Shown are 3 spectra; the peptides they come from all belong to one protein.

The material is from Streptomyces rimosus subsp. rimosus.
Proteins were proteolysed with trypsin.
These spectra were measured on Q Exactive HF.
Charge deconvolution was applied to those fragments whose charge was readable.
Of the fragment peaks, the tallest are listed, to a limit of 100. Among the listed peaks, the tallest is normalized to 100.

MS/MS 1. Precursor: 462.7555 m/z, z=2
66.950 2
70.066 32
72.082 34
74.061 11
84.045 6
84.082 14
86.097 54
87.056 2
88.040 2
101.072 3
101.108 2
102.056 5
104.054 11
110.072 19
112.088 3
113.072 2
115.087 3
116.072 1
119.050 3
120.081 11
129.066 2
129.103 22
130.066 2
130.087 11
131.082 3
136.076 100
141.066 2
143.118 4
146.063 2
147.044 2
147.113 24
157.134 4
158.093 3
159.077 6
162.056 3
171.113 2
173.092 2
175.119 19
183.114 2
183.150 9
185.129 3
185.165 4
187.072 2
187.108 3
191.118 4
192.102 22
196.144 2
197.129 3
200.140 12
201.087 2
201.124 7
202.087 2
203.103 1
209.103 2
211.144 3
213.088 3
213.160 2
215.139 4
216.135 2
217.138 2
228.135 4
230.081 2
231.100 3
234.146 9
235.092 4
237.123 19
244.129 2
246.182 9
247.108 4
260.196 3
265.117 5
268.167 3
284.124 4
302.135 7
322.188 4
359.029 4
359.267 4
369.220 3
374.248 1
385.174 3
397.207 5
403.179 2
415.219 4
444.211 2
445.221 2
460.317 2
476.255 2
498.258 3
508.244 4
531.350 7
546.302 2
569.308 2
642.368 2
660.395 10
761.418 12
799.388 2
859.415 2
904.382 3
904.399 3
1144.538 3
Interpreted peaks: y1 +K = 147.113, y2 +V = 246.182, y3 +L = 359.267, y4 +T = 460.317, y5 +A = 531.350, y6 +E = 660.395, b2 +YT = 265.117, y1-H2O = 129.103, y1-NH3 = 130.087, y6-NH3 2+ = 322.188, b2-H2O = 247.108, a2 = 237.123, internal AT = 173.092, internal LV-CO = 185.165, internal TL-H2O = 197.129, internal EA = 201.087, internal TE-CO = 203.103, internal TE-H2O = 213.088, internal LV = 213.160, internal TL = 215.139, internal TE = 231.100, internal TEA-H2O = 284.124, internal TEA = 302.135, internal EATL = 415.219, Imm-V = 72.082, Imm-T = 74.061, Imm-E-H2O = 84.045, Imm-K-NH3 = 84.082, Imm-L/I = 86.097, Imm-K = 101.108, Imm-E = 102.056, Imm-Y = 136.076
Top hit: YTEATLVK
Confidence in the match: 0.99

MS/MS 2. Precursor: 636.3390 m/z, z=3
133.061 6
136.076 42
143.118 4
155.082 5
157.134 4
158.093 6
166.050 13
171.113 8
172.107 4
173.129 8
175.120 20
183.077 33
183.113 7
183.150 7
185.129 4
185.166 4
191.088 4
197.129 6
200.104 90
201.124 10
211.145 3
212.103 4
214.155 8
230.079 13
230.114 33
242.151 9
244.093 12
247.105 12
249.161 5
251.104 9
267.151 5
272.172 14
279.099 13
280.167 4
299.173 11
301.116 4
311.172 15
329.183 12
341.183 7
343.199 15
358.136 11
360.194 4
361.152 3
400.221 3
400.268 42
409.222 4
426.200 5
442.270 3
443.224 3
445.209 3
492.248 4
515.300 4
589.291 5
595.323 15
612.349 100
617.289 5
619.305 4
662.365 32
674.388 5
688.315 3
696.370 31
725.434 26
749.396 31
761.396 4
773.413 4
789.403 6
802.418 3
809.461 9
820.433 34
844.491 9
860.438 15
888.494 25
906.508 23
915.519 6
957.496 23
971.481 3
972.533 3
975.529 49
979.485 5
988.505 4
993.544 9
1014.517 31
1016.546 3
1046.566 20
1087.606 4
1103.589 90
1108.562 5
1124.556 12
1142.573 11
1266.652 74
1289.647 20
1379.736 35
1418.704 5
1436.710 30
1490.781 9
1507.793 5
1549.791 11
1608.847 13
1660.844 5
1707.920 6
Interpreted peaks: y1 +R = 175.120, y2 +P = 272.172, y3 +K = 400.268, y4 +D = 515.300, y5 +P = 612.349, y6 +L = 725.434, y7 +Y = 888.494, y8 +S = 975.529, y9 +A = 1046.566, y10 +G = 1103.589, y11 +Y = 1266.652, y12 +L = 1379.736, y13 +Q = 1507.793, y14 +T = 1608.847, y15 +V = 1707.920, b2 +AQ = 200.104, b3 +V = 299.173, b4 +T = 400.221, y1-NH3 = 158.093, y5-NH3 = 595.323, y13-NH3 = 1490.781, b2-NH3 = 183.077, a2 = 172.107, internal VT-CO = 173.129, internal VT-H2O = 183.113, internal LP-CO = 183.150, internal VT = 201.124, internal LP = 211.145, internal TQ-H2O = 212.103, internal QL-CO = 214.155, internal TQ = 230.114, internal QL = 242.151, internal SY = 251.104, internal QVT-H2O = 311.172, internal QVT = 329.183, internal PDK = 341.183, internal TQL = 343.199, internal VTQL = 442.270, Imm-Y = 136.076
Top hit: AQVTQLYGASYLPDKPR
Confidence in the match: 0.99

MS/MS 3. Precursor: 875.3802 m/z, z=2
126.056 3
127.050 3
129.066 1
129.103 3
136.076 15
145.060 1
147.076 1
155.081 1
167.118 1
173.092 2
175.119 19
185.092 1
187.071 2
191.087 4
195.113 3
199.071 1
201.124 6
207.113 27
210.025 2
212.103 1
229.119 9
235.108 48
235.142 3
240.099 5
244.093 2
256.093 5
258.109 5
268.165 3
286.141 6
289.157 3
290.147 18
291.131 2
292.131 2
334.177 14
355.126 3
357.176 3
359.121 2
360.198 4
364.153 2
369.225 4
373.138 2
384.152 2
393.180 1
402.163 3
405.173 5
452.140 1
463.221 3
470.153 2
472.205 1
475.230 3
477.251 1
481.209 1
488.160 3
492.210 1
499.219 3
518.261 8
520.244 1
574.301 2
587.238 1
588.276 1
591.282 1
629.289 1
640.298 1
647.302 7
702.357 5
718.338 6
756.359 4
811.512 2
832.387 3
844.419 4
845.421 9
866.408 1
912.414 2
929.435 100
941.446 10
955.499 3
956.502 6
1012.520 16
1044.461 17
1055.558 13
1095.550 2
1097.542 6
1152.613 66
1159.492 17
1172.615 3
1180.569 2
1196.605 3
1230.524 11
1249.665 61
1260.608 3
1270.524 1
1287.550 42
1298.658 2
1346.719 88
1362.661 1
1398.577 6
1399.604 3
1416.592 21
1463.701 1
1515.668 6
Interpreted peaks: y1 +R = 175.119, y2 +D = 290.147, y3 +D = 405.173, y4 +L = 518.261, y5 +E = 647.302, y6 +A = 718.338, y7 +N = 832.387, y8 +P = 929.435, y9 +D = 1044.461, y10 +D = 1159.492, y11 +A = 1230.524, y12 +G = 1287.550, y13 +E = 1416.592, y14 +V = 1515.668, b2 +AY = 235.108, b3 +V = 334.177, b4 +E = 463.221, b5 +G = 520.244, b6 +A = 591.282, y5-H2O = 629.289, y8-NH3 = 912.414, y12-NH3 = 1270.524, y13-H2O = 1398.577, a2 = 207.113, internal GA = 129.066, internal EG = 187.071, internal VE-CO = 201.124, internal PN = 212.103, internal VE = 229.119, internal EGA-H2O = 240.099, internal GAD = 244.093, internal EGA = 258.109, internal VEG = 286.141, internal VEGA = 357.176, internal GADD = 359.121, internal EGAD = 373.138, internal PNAELD = 640.298, Imm-Y = 136.076
Top hit: AYVEGADDPNAELDDR
Confidence in the match: 0.99

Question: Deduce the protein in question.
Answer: DNA topoisomerase 1 (topA, A0ABY3Z1Z7).

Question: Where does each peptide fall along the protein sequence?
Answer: AQVTQLYGASYLPDKPR (354-370), AYVEGADDPNAELDDR (460-475), YTEATLVK (506-513).

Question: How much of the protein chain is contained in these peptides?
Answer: Coverage: 41 of 952 residues, 4%.